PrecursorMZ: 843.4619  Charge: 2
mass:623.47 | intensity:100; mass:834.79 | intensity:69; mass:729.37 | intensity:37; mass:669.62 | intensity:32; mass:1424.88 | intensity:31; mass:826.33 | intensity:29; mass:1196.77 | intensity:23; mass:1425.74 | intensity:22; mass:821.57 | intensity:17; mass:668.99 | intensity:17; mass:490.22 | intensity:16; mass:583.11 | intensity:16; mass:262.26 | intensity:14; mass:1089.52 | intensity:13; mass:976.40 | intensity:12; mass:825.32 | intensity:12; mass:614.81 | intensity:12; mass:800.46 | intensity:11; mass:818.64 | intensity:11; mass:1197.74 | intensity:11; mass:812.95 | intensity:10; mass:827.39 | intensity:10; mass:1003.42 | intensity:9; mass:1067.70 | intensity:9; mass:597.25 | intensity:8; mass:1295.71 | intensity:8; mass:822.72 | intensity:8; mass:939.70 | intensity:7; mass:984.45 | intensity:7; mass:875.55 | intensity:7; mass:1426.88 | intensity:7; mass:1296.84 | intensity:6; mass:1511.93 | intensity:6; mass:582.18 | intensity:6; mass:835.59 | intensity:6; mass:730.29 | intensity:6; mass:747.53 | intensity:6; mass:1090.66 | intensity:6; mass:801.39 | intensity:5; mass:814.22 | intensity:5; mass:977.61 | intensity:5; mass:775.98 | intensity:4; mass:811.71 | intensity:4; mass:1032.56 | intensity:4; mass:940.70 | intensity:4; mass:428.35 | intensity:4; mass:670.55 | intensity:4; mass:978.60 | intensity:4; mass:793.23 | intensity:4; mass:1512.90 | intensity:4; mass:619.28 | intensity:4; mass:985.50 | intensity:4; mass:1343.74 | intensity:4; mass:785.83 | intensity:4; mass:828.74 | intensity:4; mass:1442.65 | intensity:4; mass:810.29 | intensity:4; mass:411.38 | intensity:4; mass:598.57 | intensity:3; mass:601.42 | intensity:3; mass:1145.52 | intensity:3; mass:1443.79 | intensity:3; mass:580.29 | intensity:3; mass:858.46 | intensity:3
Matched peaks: y2 at 262.26, y4 at 490.22, b5-NH3 at 580.29, b5 at 597.25, y5-H2O at 601.42, y5 at 619.28, y10^2 at 623.47, y6-H2O at 729.37, y6 at 747.53, b7 at 811.71, prec-H2O^2 at 834.79, y7-NH3 at 858.46, y7 at 875.55, b8 at 939.70, b8 13C at 940.70, y8 at 976.40, b9 at 1067.70, y9 at 1089.52, y9 13C at 1090.66, b10 at 1196.77, b10 13C at 1197.74, b11 at 1295.71, b11 13C at 1296.84, y11-NH3 at 1343.74, b12 at 1424.88, b12 13C at 1425.74, y12-NH3 at 1442.65, y12-NH3 13C at 1443.79, b13 at 1511.93, b13 13C at 1512.90
Interpretation: ILVDRLTQQEVESR
Assignment confidence: 0.90
Precursor mass error: -0.9 ppm
Bonds covered: 10 of 13
Taxon: Acidithiobacillus caldus
Precursor neutral mass: 1684.909 Da
Order taken from the database: I1-D4

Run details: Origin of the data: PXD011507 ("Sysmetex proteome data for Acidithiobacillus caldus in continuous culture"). Sample species: Acidithiobacillus caldus. Conditions of this sample: strain: DSM 8584; genome: GCF_000175575.2; setting: axenic continuous culture, 38 °C; medium: Mackintosh basal salt medium with 5 mM potassium tetrathionate, pH 2.0. Digestion of the proteins employed trypsin. The measurements used LTQ Orbitrap Elite as the mass spectrometer and CID for fragmentation. The fragment scans are low resolution (about ±0.5 m/z).